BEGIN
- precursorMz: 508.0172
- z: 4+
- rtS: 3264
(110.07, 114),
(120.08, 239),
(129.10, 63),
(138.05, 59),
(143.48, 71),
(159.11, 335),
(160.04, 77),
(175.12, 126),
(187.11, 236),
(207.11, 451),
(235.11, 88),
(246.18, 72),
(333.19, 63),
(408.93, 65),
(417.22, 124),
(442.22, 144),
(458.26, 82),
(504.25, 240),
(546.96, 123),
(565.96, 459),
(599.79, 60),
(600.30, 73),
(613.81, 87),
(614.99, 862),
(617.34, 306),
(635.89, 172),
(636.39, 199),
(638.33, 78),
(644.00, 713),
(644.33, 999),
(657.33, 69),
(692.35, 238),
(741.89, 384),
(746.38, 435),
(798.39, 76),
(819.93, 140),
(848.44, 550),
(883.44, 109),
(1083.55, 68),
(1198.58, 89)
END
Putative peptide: VSFGGVVK(cam)DSLHELSGGQR
Assignment confidence: high
Modifications: carbamidomethylation on K8 | Bond coverage: 14 of 18 | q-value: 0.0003 | Protein's organism: Caenorhabditis elegans | Stretches of unproven order: G5-V6, S10-L11, G16-Q18
Fragment matches: y1 = 175.12, y4 = 417.22, y5 = 504.25, y6 = 617.34, y7 = 746.38, y8 = 883.44, y8(2+) = 442.22, y10 = 1083.55, y11 = 1198.58, y11(2+) = 599.79, y12(2+) = 692.35, y13(2+) = 741.89, y15(2+) = 819.93, y15(3+) = 546.96, y16(2+) = 848.44, y16(3+) = 565.96, y17(3+) = 614.99, y18(3+) = 644.00, b2 = 187.11, a2 = 159.11, int(SF-28) = 207.11, int(SF) = 235.11, H immonium = 110.07, F immonium = 120.08, y18(3+) isotope = 644.33

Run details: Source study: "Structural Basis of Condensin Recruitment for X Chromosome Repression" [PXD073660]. Sampled organism(s): Caenorhabditis elegans. The digest was prepared with trypsin. Spectrometer: Orbitrap Ascend.